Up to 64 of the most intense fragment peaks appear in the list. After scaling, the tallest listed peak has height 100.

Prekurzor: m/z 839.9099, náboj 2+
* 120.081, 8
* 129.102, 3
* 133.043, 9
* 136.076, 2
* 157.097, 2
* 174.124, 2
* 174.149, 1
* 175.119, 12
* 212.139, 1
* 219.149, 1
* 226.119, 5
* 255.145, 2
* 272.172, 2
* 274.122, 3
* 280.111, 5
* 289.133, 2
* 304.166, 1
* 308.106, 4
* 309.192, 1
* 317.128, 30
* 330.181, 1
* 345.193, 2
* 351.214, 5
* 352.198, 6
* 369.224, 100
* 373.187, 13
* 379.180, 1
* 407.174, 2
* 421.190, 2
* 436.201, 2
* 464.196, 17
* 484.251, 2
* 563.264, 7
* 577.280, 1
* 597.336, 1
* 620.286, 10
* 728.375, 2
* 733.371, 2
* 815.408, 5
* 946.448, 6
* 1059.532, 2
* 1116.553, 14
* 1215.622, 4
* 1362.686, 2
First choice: (+43.01)-LC(+57.02)FVGLMSMIDPPR
Probability: 0.99
Chemical formula: C73H119N19O20S3
Explained intensity: 88%
Cleavages seen: 13 of 13
Stretches of unproven order: none
Annotated peaks:
120.081,imm. F
129.102,a1
133.043,imm. C(cam)
157.097,b1
175.119,y1
255.145,y2-NH3
272.172,y2
280.111,int(C(+57.02)F-CO)
289.133,a2
304.166,int(FVG)
308.106,int(C(+57.02)F)
317.128,b2
351.214,y3-H2O
352.198,y3-NH3
369.224,y3
407.174,int(C(+57.02)FV)
436.201,a3
464.196,b3
484.251,y4
563.264,b4
597.336,y5
620.286,b5
728.375,y6
733.371,b6
815.408,y7
946.448,y8
1059.532,y9
1116.553,y10
1215.622,y11
1362.686,y12

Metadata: The sample was sourced from Homo sapiens. Conditions of this sample: clinical group: histologically normal; time: adult; material: spinal cord; extract: basic reversed-phase peptide fractionation; method: basic reversed-phase fractionation, LTQ Orbitrap Elite; fraction: 17. Protease for the digest: trypsin. The method of fragmentation was HCD.